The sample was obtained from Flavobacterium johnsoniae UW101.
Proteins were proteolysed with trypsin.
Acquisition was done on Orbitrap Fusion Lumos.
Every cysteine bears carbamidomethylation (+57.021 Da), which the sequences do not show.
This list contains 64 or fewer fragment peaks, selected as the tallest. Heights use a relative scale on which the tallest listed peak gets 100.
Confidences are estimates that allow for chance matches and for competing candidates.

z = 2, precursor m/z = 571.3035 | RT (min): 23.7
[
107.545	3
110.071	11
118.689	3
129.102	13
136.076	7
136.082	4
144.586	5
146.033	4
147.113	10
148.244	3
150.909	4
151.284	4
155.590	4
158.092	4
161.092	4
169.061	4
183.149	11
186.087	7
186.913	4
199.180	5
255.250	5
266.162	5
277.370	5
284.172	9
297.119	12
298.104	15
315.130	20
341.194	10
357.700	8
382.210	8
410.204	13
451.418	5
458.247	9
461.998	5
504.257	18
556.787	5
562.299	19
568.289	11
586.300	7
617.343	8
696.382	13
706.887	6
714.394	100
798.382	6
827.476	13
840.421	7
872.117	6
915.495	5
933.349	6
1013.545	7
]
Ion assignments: 110.071 -> immonium H, 129.102 -> y_1-H2O, 136.076 -> immonium Y, 147.113 -> y_1, 158.092 -> a_2, 169.061 -> b_2-NH3, 186.087 -> b_2, 266.162 -> y_2-H2O, 284.172 -> y_2, 297.119 -> b_3-H2O, 298.104 -> b_3-NH3, 315.130 -> b_3, 341.194 -> y_3, 357.700 -> y_6^2, 410.204 -> b_4-H2O, 504.257 -> y_4, 562.299 -> parent-H2O^2, 568.289 -> int PIYGH, 617.343 -> y_5, 714.394 -> y_6, 827.476 -> y_7, 840.421 -> b_8-H2O, 1013.545 -> y_9
Candidates:
1. QGEIPIYGHK - 99%
Modifications: none
Elemental formula: C52H80N14O15
Mass error: -0.3 ppm
Intensity explained: 69%
Bonds covered: 9 of 9
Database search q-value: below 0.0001
Protein's organism: Flavobacterium johnsoniae
Measured neutral mass: 1140.592 Da
Order not shown by the fragments: none